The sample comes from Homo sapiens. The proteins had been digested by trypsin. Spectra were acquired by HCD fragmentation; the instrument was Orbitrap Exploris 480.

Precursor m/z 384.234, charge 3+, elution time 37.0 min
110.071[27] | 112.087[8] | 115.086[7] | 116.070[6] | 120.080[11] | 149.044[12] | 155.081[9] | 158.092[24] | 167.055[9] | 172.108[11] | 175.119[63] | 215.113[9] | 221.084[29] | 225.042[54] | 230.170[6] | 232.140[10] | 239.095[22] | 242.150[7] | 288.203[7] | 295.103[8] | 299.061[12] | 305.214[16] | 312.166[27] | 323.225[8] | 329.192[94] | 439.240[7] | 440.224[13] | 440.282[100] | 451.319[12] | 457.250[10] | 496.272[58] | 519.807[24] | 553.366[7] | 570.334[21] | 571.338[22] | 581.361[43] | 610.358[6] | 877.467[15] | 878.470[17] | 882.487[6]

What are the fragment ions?
175.119 → y_1
232.140 → y_2
329.192 → y_3
457.250 → y_4
570.334 → y_5
581.361 → b_2
158.092 → y_1-NH3
215.113 → y_2-NH3
312.166 → y_3-NH3
439.240 → y_4-H2O
440.224 → y_4-NH3
553.366 → a_2
112.087 → Imm-R-NH3
305.214 → cleaved tag

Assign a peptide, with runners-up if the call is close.
[TMTpro]-IYLQPGR, probability 0.99

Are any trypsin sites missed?
None.

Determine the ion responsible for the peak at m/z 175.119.
The peak at m/z 175.119 comes from y_1, that is, the last residue (R), charge 1+.

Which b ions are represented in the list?
b2.